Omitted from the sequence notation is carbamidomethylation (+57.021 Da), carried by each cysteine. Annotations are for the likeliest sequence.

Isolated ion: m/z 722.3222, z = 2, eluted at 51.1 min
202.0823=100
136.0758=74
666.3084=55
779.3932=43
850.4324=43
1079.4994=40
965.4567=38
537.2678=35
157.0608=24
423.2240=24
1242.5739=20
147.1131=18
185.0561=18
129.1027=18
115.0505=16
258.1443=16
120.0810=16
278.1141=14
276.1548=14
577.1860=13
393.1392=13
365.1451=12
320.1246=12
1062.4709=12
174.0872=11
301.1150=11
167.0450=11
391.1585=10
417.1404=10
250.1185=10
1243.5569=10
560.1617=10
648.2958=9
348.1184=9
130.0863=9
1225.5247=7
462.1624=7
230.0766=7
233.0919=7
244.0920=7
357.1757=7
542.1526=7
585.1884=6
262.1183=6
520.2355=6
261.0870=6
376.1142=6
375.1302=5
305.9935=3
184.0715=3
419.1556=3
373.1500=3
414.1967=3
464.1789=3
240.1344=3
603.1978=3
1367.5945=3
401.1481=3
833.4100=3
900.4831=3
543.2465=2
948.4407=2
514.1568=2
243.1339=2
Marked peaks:
y1 +K	147.1131
y2 +E	276.1548
y3 +F	423.2240
y4 +N	537.2678
y5 +E	666.3084
y6 +I	779.3932
y7 +A	850.4324
y8 +D	965.4567
y9 +N	1079.4994
y10 +Y	1242.5739
b2 +SN	202.0823
b3 +Y	365.1451
y1-18	129.1027
y1-17	130.0863
y2-18	258.1443
y4-17	520.2355
y5-18	648.2958
y7-17	833.4100
y9-17	1062.4709
b2-18	184.0715
b2-17	185.0561
b3-17	348.1184
b4-17	462.1624
b5-17	577.1860
a2	174.0872
internal ND	230.0766
internal IE	243.1339
internal EN	244.0920
internal NY-28	250.1185
internal NF	262.1183
internal NY	278.1141
internal NDA	301.1150
internal IEN	357.1757
internal ENF-18	373.1500
internal ENF	391.1585
internal YND	393.1392
internal NDAI	414.1967
internal YNDA	464.1789
Imm-F	120.0810
Imm-Y	136.0758
Possible identities:
1) SNYNDAIENFEK, firm, 99%
Precursor mass error: -1.1 ppm | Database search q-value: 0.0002 | Species: Clostridioides difficile

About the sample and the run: Sample source (organism): Clostridioides difficile 630. Recorded for this sample: strain: 630; material: spores; extract: total spore proteins, urea 8 M. Proteolysis: trypsin. The mass spectrometer used was Q Exactive HF, with HCD as the fragmentation method.